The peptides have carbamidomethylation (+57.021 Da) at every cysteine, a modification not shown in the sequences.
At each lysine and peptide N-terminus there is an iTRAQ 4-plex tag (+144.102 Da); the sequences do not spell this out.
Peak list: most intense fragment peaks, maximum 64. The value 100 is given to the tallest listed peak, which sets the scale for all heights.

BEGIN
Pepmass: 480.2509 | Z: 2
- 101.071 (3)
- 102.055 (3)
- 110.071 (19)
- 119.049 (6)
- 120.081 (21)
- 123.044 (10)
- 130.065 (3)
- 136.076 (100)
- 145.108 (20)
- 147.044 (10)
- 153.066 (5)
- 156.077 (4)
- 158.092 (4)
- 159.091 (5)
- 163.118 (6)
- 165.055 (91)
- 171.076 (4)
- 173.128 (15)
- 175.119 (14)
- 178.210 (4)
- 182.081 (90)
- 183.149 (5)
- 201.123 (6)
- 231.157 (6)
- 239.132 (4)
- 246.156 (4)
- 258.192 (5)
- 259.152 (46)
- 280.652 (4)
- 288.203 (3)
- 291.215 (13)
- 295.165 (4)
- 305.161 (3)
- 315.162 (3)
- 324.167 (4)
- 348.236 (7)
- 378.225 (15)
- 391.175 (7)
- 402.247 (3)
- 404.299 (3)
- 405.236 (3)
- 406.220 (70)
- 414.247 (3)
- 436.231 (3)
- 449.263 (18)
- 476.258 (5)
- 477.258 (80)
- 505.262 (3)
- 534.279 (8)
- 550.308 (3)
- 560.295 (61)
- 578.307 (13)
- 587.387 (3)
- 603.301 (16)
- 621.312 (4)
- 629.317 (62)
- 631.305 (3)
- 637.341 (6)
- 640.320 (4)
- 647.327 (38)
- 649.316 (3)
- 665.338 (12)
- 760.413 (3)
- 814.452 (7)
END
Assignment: NFATSLY, 99%
Theoretical neutral mass: 958.4882 Da
Error: -1.0 ppm
Share of listed intensity explained: 62%
Bonds covered: 6 of 6
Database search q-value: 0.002
From protein: Annexin A5 (Anxa5, P48036)
Location: 289-295
Species: Mus musculus
Precursor neutral mass: 958.487 Da
Cleavage: one end was not made by the enzyme
Order not fixed by the main ion series: none
Fragment matches:
m/z 182.081: y1
m/z 295.165: y2
m/z 259.152: b1
m/z 406.220: b2
m/z 477.258: b3
m/z 578.307: b4
m/z 665.338: b5
m/z 560.295: b4-18
m/z 647.327: b5-18
m/z 760.413: b6-18
m/z 231.157: a1
m/z 378.225: a2
m/z 449.263: a3
m/z 550.308: a4
m/z 637.341: a5
m/z 173.128: int SL-28
m/z 201.123: int SL
m/z 120.081: immonium F
m/z 136.076: immonium Y
m/z 145.108: whole tag

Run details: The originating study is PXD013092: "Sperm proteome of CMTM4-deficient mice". This sample is of Mus musculus origin. Sample conditions: material: sperm; itraq mix: Cmtm4 knockout and wild type. Proteins were digested with trypsin. Which instrument? Q Exactive.